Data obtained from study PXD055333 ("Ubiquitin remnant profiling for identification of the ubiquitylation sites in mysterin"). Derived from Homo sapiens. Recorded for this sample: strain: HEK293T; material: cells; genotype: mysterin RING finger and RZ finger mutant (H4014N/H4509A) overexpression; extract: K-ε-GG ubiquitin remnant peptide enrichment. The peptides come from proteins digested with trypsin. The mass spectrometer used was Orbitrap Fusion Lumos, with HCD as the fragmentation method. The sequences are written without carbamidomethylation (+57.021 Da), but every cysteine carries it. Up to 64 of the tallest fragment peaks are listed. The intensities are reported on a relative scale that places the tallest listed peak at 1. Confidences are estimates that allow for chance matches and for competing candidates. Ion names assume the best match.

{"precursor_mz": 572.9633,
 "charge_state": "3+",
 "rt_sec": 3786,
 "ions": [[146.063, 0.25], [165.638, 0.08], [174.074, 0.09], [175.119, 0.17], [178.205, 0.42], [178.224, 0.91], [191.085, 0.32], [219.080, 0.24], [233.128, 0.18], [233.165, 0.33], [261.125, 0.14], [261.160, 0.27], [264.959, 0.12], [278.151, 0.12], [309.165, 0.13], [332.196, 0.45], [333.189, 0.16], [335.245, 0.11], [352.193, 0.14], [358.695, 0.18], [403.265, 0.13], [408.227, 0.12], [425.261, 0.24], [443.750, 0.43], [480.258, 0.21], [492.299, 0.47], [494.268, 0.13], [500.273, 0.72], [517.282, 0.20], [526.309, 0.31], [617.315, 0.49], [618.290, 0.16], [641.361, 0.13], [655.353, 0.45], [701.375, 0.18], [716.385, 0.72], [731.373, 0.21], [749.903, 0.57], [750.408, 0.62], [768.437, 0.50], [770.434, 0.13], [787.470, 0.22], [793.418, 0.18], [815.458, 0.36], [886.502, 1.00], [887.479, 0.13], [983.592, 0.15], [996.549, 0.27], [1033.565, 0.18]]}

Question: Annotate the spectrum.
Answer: 175.119 (y1 +R), 425.261 (y3 +HL), 526.309 (y4 +T), 655.353 (y5 +E), 768.437 (y6 +L), 996.549 (y8 +DI), 701.375 (y10++ +YK(gg)), 749.903 (y11++ +P), 500.273 (y11+++), 793.418 (y12++ +S), 219.080 (b2 +MS), 191.085 (a2), 618.290 (internal PYK(gg)D), 731.373 (internal PYK(gg)DI), 750.408 (y11++ 13C)

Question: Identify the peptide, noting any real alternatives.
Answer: MSPYK(gg)DILETHLR, confident, 99%